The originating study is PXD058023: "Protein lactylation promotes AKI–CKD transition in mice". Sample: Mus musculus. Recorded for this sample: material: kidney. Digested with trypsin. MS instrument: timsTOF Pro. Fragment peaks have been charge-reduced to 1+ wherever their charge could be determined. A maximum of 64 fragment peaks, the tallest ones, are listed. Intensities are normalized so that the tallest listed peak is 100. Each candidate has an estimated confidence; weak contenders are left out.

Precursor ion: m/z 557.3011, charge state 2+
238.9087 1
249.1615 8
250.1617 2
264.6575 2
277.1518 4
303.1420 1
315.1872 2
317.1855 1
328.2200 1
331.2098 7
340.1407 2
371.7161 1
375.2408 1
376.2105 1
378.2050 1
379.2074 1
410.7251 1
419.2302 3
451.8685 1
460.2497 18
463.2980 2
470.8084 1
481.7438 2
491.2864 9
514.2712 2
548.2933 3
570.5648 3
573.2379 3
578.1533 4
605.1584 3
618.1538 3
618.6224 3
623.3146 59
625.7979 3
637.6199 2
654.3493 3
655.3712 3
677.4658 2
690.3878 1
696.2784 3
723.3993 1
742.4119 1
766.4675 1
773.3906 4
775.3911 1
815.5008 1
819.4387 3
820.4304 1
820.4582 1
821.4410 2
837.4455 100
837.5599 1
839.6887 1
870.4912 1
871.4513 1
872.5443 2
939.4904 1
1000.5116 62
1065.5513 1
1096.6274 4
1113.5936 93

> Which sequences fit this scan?
IYK(+86.04)YEGVR
Certainty: 90%
Competing matches: none close

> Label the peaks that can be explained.
837.4455 y6 | 1113.5936 p | 1000.5116 y7 | 623.3146 y5 | 460.2497 y4 | 491.2864 b3 | 249.1615 a2 | 331.2098 y3 | 277.1518 b2 | 548.2933 p-H2O²⁺ | 819.4387 y6-H2O | 654.3493 b4 | 419.2302 y6²⁺ | 463.2980 a3 | 378.2050 internal-YK(+86.04) | 939.4904 b7 | 820.4304 y6-NH3

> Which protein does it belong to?
Solute carrier family 25 member 32 (Slc25a32, Q8BMG8), residues 173 to 180.

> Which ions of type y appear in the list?
y3, y4, y5, y6 and y7.